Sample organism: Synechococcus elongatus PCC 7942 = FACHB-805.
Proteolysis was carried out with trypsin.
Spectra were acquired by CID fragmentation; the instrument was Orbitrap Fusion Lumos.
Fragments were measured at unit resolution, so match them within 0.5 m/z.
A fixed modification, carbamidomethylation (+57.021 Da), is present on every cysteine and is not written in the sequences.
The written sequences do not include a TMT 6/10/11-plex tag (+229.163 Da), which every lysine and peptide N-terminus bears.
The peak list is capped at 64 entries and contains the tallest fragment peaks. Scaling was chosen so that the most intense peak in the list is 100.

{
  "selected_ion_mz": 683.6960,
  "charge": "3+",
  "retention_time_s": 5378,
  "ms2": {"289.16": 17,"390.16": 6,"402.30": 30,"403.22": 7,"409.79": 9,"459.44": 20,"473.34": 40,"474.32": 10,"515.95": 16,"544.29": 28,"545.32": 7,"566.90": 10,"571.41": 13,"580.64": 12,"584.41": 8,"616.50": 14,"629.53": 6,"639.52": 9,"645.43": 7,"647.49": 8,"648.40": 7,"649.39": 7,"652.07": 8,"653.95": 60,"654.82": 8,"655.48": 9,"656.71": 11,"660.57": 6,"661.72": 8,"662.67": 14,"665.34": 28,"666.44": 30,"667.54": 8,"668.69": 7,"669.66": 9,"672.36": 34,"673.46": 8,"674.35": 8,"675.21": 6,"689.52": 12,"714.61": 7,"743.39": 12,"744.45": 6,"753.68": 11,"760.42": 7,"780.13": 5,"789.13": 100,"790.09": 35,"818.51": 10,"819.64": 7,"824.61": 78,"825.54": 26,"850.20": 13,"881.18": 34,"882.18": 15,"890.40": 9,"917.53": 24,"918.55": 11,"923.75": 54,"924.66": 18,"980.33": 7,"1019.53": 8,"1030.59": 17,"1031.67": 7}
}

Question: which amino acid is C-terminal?
R, arginine.

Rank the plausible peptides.
AM[+15.9949]LQEVIEM[+15.9949]AQAAINR - 99%

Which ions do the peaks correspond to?
y2 at 289.16, y3 at 402.30, y3 M+1 at 403.22, b6 2+ at 459.44, y4 at 473.34, y4 M+1 at 474.32, b7 2+ at 515.95, y5 at 544.29, y5 M+1 at 545.32, y10 2+ at 566.90, b8-H2O 2+ at 571.41, b8 2+ at 580.64, y11 2+ at 616.50, b9 2+ at 653.95, y6 at 672.36, y6 M+1 at 673.46, b10 2+ or b4 at 689.52, y7 at 743.39, b11 2+ at 753.68, b12 2+ at 789.13, b5 at 818.51, b5 M+1 at 819.64, b13 2+ at 824.61, b14 2+ at 881.18, y8 at 890.40, b6 at 917.53, b6 M+1 at 918.55, y9 at 1019.53, b7 at 1030.59, b7 M+1 at 1031.67

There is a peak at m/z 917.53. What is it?
The ion b6 accounts for m/z 917.53: the first 6 residues (AMLQEV), charge 1+.